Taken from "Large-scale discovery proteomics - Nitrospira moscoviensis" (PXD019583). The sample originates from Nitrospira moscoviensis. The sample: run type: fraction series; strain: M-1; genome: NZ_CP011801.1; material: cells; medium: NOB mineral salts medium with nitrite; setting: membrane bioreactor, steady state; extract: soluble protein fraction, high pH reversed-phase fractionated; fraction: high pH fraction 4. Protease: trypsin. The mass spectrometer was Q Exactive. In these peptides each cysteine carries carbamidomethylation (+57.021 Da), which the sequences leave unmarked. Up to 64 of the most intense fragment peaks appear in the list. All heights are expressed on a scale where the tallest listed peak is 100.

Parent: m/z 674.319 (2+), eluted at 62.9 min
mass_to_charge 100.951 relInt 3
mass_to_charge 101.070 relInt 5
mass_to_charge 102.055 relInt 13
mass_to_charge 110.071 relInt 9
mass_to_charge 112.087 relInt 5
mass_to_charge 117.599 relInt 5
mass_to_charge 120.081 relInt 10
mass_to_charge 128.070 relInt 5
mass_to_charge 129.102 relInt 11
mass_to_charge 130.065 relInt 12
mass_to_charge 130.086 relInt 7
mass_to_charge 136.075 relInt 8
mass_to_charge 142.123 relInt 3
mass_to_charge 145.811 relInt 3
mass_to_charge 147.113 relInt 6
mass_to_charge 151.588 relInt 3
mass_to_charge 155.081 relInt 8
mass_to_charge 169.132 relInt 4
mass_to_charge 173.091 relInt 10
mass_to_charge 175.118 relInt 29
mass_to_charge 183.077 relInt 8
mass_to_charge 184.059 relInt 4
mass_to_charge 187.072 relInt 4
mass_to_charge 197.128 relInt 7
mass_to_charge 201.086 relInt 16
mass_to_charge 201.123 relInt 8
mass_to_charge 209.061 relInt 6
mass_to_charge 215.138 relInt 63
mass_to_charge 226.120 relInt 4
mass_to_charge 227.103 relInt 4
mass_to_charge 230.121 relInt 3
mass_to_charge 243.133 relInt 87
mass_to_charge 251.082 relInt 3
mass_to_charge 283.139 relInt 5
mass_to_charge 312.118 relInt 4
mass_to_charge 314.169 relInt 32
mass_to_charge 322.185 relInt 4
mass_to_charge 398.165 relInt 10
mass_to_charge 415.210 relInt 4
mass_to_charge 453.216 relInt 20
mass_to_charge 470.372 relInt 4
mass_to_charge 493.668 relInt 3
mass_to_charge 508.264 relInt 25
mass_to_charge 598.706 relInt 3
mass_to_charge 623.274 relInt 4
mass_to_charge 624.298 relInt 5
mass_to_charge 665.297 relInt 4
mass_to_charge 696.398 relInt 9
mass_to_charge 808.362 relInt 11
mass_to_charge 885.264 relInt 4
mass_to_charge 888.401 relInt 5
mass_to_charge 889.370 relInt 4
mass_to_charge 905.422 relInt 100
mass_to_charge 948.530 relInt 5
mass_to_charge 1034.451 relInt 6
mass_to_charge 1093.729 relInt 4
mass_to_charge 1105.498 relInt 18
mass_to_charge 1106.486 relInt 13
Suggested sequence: LEAEPGQDWFR
Match probability: 99%
Also possible: -
Modified residues: none; Share of listed intensity explained: 72%; Backbone bonds with an ion: 7 of 10; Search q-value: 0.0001; Source protein: HIRAN domain family (NITMOv2_1463, A0A0K2GAB7); Organism: Nitrospira moscoviensis
Peak identities: immonium Q = 101.07, immonium E = 102.06, immonium R-NH3 = 112.09, immonium F = 120.08, int PG = 155.08, int EA-CO = 173.09, y1 = 175.12, int EA-H2O = 183.08, int EA = 201.09, a2 = 215.14, int EP = 227.10, b2 = 243.13, int PGQ = 283.14, b3 = 314.17, y2 = 322.19, int PGQD = 398.17, y7++ = 453.22, y3 = 508.26, y6 = 808.36, y7-NH3 = 888.40, y7 = 905.42, y9 = 1105.50